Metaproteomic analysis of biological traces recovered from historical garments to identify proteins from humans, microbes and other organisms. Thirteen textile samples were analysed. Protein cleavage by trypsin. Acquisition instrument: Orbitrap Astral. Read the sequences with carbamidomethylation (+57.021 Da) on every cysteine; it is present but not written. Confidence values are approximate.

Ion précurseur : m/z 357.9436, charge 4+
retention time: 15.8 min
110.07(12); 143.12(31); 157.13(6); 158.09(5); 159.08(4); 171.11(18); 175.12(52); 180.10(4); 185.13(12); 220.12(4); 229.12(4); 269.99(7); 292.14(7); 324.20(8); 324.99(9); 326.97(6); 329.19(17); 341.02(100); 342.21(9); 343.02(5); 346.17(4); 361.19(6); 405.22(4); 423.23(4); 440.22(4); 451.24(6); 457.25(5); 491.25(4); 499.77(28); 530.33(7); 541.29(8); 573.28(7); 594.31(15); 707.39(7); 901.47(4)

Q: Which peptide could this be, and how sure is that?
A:
#1 IGIM[+15.9949]PGHIHQPGR (near certain)

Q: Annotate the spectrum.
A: 110.07 = immonium H; 143.12 = a2; 158.09 = y1-NH3; 171.11 = b2; 175.12 = y1; 292.14 = int PGH; 329.19 = y3; 405.22 = int PGHI; 440.22 = y4-NH3; 451.24 = y8 2+; 457.25 = y4; 491.25 = y9-NH3 2+; 499.77 = y9 2+; 541.29 = y10-CH4SO 2+; 573.28 = y10 2+; 594.31 = y5; 707.39 = y6; 901.47 = y8

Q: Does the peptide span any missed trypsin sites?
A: None were missed.